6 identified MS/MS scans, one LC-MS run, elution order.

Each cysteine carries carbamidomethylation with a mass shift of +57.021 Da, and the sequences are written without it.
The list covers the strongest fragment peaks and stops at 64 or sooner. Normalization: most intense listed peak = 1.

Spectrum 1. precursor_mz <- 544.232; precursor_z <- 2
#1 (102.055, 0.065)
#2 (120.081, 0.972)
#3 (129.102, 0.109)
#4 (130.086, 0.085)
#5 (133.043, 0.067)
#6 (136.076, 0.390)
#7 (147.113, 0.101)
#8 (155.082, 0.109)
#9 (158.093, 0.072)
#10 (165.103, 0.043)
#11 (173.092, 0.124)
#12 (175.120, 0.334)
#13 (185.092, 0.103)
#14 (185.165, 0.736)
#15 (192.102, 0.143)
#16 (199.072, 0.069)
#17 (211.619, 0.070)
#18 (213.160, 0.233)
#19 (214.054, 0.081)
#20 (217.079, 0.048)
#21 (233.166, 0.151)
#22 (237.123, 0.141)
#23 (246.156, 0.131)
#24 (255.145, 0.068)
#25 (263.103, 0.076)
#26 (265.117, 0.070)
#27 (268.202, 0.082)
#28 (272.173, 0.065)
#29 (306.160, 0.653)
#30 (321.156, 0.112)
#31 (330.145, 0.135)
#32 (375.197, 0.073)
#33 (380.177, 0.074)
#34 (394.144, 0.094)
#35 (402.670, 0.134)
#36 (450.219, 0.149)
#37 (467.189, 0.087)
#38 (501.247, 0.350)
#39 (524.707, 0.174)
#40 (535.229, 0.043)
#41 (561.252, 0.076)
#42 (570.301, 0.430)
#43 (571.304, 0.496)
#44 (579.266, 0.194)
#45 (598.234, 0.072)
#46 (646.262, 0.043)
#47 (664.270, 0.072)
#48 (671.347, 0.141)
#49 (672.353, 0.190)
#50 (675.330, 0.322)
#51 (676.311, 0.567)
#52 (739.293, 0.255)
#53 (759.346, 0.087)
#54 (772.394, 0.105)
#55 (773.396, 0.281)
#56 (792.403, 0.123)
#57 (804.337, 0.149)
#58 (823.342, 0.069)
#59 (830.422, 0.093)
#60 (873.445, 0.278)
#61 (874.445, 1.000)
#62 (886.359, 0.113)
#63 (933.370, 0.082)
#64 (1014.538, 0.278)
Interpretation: YTM[Oxidation]PTGN[Deamidated]MR [0.98]
Molecular formula: C44H70N12O16S2; Residues the ladder does not order: Y1-T2, T5-N7
Matched peaks:
- 136.076: imm. Y
- 158.093: y1-NH3
- 175.120: y1
- 237.123: a2
- 265.117: b2
- 306.160: y2
- 330.145: y6-NH3++
- 394.144: b3-H2O
- 535.229: parent-H2O++
- 561.252: y5-H2O
- 579.266: y5
- 676.311: y6
- 759.346: y7-CH4SO
- 823.342: y7

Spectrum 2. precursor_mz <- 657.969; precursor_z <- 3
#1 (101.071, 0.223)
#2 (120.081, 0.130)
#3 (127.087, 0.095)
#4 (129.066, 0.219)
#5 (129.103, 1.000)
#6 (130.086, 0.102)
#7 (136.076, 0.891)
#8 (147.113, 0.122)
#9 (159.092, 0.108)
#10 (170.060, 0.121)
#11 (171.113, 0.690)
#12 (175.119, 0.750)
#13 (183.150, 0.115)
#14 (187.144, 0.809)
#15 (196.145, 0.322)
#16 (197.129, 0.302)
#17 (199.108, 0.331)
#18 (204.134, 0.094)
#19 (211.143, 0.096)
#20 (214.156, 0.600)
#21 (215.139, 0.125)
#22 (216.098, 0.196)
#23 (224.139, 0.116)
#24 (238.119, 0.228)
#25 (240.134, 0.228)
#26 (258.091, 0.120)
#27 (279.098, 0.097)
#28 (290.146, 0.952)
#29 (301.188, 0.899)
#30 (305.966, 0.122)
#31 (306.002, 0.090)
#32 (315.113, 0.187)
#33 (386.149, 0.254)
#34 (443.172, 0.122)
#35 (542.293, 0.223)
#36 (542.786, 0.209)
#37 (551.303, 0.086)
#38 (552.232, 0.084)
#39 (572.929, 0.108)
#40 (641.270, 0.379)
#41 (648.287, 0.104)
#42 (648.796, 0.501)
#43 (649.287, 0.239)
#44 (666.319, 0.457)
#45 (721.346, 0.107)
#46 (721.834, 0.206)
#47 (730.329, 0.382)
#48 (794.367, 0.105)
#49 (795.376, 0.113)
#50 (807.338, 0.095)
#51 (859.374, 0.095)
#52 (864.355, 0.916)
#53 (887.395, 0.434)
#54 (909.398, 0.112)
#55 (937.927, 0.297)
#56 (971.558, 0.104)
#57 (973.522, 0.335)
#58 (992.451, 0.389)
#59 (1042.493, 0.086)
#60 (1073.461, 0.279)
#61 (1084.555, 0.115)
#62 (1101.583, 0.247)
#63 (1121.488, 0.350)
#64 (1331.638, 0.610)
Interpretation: PTGPCQPIEKGECLDDR [0.99]
Molecular formula: C80H130N24O30S2; Residues the ladder does not order: P4-Q6, P7-I8, E12-D15
Matched peaks:
- 101.071: imm. Q
- 171.113: a2
- 175.119: y1
- 199.108: b2
- 238.119: b3-H2O
- 290.146: y2
- 315.113: internal GPC
- 386.149: internal PCQ
- 443.172: internal GPCQ
- 572.929: y14+++
- 641.270: b6
- 666.319: y11++
- 721.346: y12-H2O++
- 721.834: y12-NH3++
- 807.338: y6
- 864.355: y7
- 887.395: y15++
- 937.927: y16++
- 992.451: y8
- 1121.488: y9
- 1331.638: y11

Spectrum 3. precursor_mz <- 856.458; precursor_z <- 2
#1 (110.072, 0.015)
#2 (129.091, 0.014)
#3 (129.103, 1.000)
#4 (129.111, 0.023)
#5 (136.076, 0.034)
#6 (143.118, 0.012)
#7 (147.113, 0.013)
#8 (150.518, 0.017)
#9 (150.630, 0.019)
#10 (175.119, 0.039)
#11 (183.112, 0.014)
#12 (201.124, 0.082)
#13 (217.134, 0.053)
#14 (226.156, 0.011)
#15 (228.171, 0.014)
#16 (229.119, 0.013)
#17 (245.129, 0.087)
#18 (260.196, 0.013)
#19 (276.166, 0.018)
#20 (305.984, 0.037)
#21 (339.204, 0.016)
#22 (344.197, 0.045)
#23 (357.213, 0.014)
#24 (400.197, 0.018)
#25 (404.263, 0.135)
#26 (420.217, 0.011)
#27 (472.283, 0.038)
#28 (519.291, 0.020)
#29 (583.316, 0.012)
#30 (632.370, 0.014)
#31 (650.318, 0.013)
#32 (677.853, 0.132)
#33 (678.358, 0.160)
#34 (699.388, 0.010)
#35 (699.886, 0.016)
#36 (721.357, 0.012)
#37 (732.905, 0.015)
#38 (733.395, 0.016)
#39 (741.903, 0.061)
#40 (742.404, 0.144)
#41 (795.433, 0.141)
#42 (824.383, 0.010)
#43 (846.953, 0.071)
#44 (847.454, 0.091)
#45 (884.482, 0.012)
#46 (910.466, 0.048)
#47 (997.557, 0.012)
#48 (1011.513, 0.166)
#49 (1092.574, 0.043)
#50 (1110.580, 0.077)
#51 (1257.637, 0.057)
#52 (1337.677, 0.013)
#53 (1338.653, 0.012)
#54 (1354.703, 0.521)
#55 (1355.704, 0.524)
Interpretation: EVKPFVTDYIDKTR selected as M+1 [0.99]
Molecular formula: C78H123N19O24; Residues the ladder does not order: E1-V2
Matched peaks:
- 136.076: imm. Y
- 175.119: y1
- 201.124: a2
- 217.134: internal PF-CO
- 226.156: internal KP
- 228.171: internal VK
- 229.119: b2
- 245.129: internal PF
- 276.166: y2
- 339.204: b3-H2O
- 344.197: internal PFV
- 357.213: b3
- 404.263: y3
- 519.291: y4
- 583.316: b5-H2O
- 632.370: y5
- 677.853: y11++
- 678.358: y11++ isotope
- 732.905: y12-H2O++
- 733.395: y12-NH3++
- 741.903: y12++
- 742.404: y12++ isotope
- 795.433: y6
- 846.953: parent-H2O++
- 847.454: parent-NH3++
- 910.466: y7
- 1011.513: y8
- 1092.574: y9-H2O
- 1110.580: y9
- 1257.637: y10
- 1337.677: y11-NH3
- 1354.703: y11
- 1355.704: y11 isotope

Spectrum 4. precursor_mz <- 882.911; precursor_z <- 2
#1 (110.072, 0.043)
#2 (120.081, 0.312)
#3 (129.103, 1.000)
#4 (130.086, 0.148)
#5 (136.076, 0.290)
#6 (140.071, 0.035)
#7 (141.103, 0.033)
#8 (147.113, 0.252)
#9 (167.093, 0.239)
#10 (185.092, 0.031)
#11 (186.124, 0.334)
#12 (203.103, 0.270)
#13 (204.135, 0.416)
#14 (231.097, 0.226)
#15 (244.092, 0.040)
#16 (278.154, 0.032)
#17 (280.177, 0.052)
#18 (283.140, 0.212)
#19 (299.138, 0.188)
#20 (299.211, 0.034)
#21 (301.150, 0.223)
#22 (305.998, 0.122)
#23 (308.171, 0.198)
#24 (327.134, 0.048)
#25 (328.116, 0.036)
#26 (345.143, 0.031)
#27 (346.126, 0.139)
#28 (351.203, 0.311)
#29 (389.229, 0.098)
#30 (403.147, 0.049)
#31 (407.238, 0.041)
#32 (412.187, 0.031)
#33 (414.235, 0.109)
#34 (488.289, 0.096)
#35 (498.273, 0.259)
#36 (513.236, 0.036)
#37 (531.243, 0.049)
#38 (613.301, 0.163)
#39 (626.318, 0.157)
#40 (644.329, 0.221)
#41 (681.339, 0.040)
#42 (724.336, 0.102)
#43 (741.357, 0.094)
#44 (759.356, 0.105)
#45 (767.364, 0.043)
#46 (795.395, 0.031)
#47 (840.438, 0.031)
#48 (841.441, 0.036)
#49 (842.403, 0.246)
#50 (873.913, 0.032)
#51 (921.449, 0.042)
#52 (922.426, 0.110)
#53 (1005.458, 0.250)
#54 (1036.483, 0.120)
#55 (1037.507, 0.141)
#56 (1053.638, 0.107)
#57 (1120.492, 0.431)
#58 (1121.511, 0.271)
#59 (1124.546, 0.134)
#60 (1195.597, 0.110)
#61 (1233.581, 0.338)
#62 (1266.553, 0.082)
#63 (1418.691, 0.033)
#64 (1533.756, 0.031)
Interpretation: TEDGKIDYTQDFFGK selected as M+1 [0.99]
Molecular formula: C79H114N18O28; Residues the ladder does not order: T1-E2
Matched peaks:
- 120.081: imm. F
- 129.103: y1-H2O
- 130.086: y1-NH3
- 136.076: imm. Y
- 147.113: y1
- 186.124: y2-H2O
- 203.103: a2
- 204.135: y2
- 231.097: b2
- 244.092: internal QD
- 299.211: internal GKI
- 301.150: internal DGK
- 328.116: b3-H2O
- 345.143: internal TQD
- 346.126: b3
- 351.203: y3
- 403.147: b4
- 414.235: internal DGKI
- 498.273: y4
- 513.236: b5-H2O
- 531.243: b5
- 613.301: y5
- 626.318: b6-H2O
- 644.329: b6
- 681.339: y11++
- 724.336: y6-NH3
- 741.357: y6
- 759.356: b7
- 767.364: y13++
- 842.403: y7
- 922.426: b8
- 1005.458: y8
- 1120.492: y9
- 1233.581: y10
- 1266.553: b11
- 1418.691: y12

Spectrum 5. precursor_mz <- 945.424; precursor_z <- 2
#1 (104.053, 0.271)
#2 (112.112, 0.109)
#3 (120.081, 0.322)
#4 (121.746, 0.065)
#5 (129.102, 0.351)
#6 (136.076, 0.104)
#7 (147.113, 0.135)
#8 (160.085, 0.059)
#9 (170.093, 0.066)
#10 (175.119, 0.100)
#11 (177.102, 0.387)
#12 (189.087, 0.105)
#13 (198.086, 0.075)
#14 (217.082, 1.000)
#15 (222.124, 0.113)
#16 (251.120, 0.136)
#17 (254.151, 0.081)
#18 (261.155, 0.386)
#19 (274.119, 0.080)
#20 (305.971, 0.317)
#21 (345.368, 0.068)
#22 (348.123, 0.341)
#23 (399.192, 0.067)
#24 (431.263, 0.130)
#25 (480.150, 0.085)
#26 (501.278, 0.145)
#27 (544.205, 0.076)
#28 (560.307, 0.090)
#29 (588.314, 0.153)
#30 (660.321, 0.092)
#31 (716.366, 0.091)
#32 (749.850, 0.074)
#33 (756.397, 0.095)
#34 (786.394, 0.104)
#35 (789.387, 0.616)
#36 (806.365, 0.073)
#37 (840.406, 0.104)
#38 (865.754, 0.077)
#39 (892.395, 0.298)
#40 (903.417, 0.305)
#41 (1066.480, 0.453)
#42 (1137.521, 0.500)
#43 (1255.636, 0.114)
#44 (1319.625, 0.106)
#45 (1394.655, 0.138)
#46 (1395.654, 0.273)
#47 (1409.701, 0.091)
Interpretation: SEMFGSLAYNNDEAVNK selected as M+1 [0.99]
Molecular formula: C80H121N21O30S; Residues the ladder does not order: S1-E2, G5-L7, N10-D12, A14-V15
Matched peaks:
- 104.053: imm. M
- 120.081: imm. F
- 129.102: y1-H2O
- 136.076: imm. Y
- 147.113: y1
- 189.087: a2
- 217.082: b2
- 261.155: y2
- 348.123: b3
- 431.263: y4
- 560.307: y5
- 660.321: y12-H2O++
- 892.395: y16-H2O++
- 903.417: y8
- 1066.480: y9
- 1137.521: y10
- 1319.625: y12-H2O
- 1394.655: y13
- 1395.654: y13 isotope

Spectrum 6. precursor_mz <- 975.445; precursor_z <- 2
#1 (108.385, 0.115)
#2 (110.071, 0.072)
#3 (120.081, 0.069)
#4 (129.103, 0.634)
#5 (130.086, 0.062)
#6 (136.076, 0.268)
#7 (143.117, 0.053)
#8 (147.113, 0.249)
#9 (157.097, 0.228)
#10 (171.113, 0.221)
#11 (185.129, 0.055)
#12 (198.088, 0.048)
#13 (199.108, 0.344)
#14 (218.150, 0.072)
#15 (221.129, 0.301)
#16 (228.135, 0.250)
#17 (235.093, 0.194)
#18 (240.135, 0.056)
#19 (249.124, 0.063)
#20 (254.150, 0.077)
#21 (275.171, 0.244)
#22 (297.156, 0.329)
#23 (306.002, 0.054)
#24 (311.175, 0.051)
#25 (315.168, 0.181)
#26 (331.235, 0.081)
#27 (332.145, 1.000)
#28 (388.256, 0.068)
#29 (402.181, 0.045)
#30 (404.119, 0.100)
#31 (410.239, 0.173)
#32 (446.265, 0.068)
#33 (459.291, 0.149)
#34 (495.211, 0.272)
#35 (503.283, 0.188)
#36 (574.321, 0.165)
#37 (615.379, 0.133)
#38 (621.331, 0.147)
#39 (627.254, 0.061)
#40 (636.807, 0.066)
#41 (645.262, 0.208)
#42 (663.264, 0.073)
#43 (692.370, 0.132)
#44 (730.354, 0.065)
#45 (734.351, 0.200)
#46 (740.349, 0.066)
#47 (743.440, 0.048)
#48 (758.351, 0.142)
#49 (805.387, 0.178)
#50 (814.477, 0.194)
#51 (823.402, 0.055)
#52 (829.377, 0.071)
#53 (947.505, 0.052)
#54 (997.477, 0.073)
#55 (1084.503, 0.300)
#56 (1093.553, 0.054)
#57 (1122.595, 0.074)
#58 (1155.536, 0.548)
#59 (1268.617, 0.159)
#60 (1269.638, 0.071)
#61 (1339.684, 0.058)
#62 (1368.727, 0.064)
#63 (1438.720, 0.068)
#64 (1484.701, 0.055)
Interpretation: TFGCGSAIASSSMATEMIK selected as M+1 [0.99]
Molecular formula: C80H133N21O29S3; Residues the ladder does not order: T1-F2, G3-S6, T15-I18
Matched peaks:
- 120.081: imm. F
- 129.103: y1-H2O
- 130.086: y1-NH3
- 147.113: y1
- 221.129: a2
- 249.124: b2
- 621.331: y5
- 663.264: b7-H2O
- 692.370: y6
- 805.387: y7-H2O
- 823.402: y7
- 997.477: y9
- 1084.503: y10
- 1155.536: y11
- 1268.617: y12
- 1339.684: y13

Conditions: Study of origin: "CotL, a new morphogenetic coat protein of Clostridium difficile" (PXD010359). The sample material stems from Clostridioides difficile 630. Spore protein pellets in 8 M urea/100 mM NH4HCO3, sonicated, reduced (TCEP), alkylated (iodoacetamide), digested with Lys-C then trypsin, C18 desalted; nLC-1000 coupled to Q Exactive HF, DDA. The sample: strain: 630; material: spores; extract: total spore proteins, urea 8 M. The digesting enzyme was trypsin. Instrument: Q Exactive HF; fragmentation: HCD.